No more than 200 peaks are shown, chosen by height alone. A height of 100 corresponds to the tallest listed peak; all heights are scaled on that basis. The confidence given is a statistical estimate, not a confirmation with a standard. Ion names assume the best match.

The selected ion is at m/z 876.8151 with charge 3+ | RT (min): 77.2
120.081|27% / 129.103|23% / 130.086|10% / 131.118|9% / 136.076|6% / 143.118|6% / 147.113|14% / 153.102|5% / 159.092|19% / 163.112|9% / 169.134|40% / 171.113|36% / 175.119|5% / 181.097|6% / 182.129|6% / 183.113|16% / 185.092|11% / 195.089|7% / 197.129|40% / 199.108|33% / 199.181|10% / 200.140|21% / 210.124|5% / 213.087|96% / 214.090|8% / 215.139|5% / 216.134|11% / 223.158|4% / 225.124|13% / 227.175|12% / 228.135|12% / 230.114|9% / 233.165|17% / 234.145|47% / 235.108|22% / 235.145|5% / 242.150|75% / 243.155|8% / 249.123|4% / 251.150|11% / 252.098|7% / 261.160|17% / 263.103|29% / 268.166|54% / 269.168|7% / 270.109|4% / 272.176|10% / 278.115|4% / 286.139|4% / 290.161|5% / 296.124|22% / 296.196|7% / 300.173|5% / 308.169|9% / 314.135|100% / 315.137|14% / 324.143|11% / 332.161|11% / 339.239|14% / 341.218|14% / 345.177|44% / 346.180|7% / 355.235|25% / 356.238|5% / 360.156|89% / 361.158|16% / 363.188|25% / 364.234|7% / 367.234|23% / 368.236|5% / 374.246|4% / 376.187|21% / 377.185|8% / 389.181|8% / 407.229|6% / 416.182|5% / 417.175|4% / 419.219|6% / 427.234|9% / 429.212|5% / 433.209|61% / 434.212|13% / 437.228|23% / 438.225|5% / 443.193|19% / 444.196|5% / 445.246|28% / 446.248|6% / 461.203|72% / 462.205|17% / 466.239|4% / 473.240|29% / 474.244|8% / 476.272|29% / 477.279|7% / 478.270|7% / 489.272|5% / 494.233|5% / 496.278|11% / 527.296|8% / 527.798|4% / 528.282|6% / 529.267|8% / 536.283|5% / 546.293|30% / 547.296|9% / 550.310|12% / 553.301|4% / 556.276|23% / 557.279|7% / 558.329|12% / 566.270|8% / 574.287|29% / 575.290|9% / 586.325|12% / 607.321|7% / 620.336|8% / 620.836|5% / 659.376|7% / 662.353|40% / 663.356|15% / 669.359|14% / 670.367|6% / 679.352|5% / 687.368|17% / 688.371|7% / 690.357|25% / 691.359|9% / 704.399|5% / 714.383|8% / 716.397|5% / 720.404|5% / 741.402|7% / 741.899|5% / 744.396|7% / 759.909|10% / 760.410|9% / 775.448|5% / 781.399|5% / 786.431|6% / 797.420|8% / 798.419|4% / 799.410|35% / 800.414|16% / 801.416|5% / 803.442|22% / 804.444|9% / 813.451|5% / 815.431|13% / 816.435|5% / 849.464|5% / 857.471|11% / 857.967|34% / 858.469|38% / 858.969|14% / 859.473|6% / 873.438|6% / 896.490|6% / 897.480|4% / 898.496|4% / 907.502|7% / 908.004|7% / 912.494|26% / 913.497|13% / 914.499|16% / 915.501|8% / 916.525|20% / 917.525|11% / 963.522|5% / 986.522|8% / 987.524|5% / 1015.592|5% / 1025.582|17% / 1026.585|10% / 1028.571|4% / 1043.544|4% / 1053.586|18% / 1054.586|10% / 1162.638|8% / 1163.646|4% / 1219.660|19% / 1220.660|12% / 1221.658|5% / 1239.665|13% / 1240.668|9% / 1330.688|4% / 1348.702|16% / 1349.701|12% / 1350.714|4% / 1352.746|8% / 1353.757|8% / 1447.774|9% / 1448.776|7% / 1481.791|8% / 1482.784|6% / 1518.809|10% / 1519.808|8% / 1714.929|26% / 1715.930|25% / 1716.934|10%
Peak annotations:
mz,ion
147.113,y1+ +K
234.145,y2+ +S
363.188,y3+ +E
476.272,y4+ +I
662.353,y5+ +W
799.410,y6+ +H
912.494,y7+ +I
1025.582,y8+ +I
1162.638,y9+ +H
1219.660,y10+ +G
1348.702,y11+ +E
1447.774,y12+ +V
1518.809,y13+ +A
759.909,y13++
1714.929,y15+ +PV
857.967,y15++
907.502,y16++ +V
199.108,b2+ +TP
314.135,b3+ +D
461.203,b4+ +F
574.287,b5+ +I
687.368,b6+ +L
815.431,b7+ +Q
914.499,b8+ +V
129.103,y1-H2O+
130.086,y1-NH3+
216.134,y2-H2O+
345.177,y3-H2O+
781.399,y6-H2O+
1330.688,y11-H2O+
898.496,y16-H2O++
181.097,b2-H2O+
296.124,b3-H2O+
443.193,b4-H2O+
556.276,b5-H2O+
669.359,b6-H2O+
797.420,b7-H2O+
896.490,b8-H2O+
897.480,b8-NH3+
171.113,a2+
286.139,a3+
433.209,a4+
546.293,a5+
659.376,a6+
169.134,VP-CO internal
185.092,PD-CO internal
195.089,GH internal
197.129,VP internal
199.181,IL-CO internal
200.140,QV-CO internal
213.087,PD internal
223.158,HI-CO internal
227.175,IL internal
228.135,QV internal
233.165,FI-CO internal
235.108,DF-CO internal
242.150,LQ internal
251.150,HI internal
261.160,FI internal
263.103,DF internal
268.166,PVA internal
272.176,WI-CO internal
296.196,VPV internal
300.173,WI internal
308.169,GHI internal
324.143,HW internal
341.218,LQV internal
355.235,ILQ internal
360.156,PDF internal
364.234,HII internal
367.234,VPVA internal
374.246,FIL internal
376.187,DFI internal
429.212,WIE internal
437.228,IHW internal
473.240,PDFI internal
489.272,DFIL internal
496.278,PVAVE internal
553.301,PVAVEG internal
566.270,HWIE internal
586.325,PDFIL internal
714.383,PDFILQ internal
120.081,immonium F
159.092,immonium W
214.090,PD internal iso1
243.155,LQ internal iso1
269.168,PVA internal iso1
315.137,b3+ iso1
346.180,y3-H2O+ iso1
356.238,ILQ internal iso1
361.158,PDF internal iso1
368.236,VPVA internal iso1
434.212,a4+ iso1
444.196,b4-H2O+ iso1
462.205,b4+ iso1
474.244,PDFI internal iso1
477.279,y4+ iso1
547.296,a5+ iso1
557.279,b5-H2O+ iso1
575.290,b5+ iso1
663.356,y5+ iso1
670.367,b6-H2O+ iso1
688.371,b6+ iso1
760.410,y13++ iso1
798.419,b7-H2O+ iso1
800.414,y6+ iso1
801.416,y6+ iso2
816.435,b7+ iso1
858.469,y15++ iso1
858.969,y15++ iso2
859.473,y15++ iso3
908.004,y16++ iso1
913.497,y7+ iso1
915.501,b8+ iso1
1026.585,y8+ iso1
1163.646,y9+ iso1
1220.660,y10+ iso1
1221.658,y10+ iso2
1349.701,y11+ iso1
1350.714,y11+ iso2
1448.776,y12+ iso1
1519.808,y13+ iso1
1715.930,y15+ iso1
1716.934,y15+ iso2
Top candidate: TPDFILQVPVAVEGHIIHWIESK
Chance of being right: 0.99
Modified residues: none | Theoretical neutral mass: 2627.4112 Da | Cleavages seen: 20 of 22 | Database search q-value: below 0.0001 | Stretches of unproven order: T1-P2, P9-V10

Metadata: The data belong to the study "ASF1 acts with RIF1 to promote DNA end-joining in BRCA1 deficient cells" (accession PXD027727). This one is from Homo sapiens. Experimental condition: strain: HEK293T; material: cells; genotype: overexpression of SFB-tagged ASF1A; treatment: bait: SFB-ASF1A; extract: tandem affinity purification. Peptides were produced with trypsin as the protease. Precursors were fragmented using HCD; instrument: Q Exactive HF.